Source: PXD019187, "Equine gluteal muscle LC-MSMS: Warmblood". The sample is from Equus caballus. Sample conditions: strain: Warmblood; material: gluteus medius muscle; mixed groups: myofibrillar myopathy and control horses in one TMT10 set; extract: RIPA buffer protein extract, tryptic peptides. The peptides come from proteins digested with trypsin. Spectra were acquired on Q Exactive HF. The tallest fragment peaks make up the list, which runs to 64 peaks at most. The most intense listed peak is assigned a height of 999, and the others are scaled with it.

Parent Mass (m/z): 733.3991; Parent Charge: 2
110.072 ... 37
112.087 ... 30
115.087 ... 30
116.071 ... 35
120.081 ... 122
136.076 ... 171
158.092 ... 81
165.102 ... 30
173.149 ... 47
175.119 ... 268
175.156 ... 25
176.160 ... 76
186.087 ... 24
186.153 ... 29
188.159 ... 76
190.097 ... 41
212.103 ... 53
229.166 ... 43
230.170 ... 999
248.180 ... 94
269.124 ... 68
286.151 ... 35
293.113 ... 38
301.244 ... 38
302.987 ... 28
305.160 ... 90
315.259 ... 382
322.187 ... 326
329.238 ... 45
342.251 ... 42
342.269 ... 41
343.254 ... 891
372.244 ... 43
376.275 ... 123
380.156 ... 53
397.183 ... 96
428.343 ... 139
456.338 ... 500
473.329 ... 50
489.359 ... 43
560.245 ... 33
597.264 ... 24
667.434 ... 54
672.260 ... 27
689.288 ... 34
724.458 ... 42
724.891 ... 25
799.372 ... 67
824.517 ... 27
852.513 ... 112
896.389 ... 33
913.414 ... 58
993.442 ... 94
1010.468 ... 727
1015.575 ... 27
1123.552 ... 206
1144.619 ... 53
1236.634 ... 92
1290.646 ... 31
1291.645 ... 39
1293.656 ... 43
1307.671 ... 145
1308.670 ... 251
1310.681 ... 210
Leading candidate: (tmt)-LIPNGQYEFR
Estimated confidence: very strong, 99%
Theoretical neutral mass: 1464.7928 Da | Mass error: -6.2 ppm | Intensity explained: 75% | Bonds covered: 9 of 9 | From protein: Titin (TTN, A0A5F5PKC5) | Residues: 16453-16462 | Organism: Equus caballus | Precursor neutral mass: 1464.784 Da | Stretches of unproven order: none
Interpreted peaks: 175.12: y1 | 322.19: y2 | 799.37: y6 | 913.41: y7 | 1010.47: y8 | 1123.55: y9 | 343.25: b1 | 456.34: b2 | 667.43: b4 | 724.46: b5 | 852.51: b6 | 1015.58: b7 | 1144.62: b8 | 158.09: y1-17 | 305.16: y2-17 | 597.26: y4-17 | 896.39: y7-17 | 993.44: y8-17 | 315.26: a1 | 428.34: a2 | 824.52: a6 | 724.89: parent-17(2+) | 186.09: GQ internal | 212.10: PN internal | 269.12: PNG internal | 293.11: YE internal | 397.18: PNGQ internal | 560.25: PNGQY internal | 689.29: PNGQYE internal | 112.09: immonium R-17 | 120.08: immonium F | 136.08: immonium Y | 230.17: cleaved tag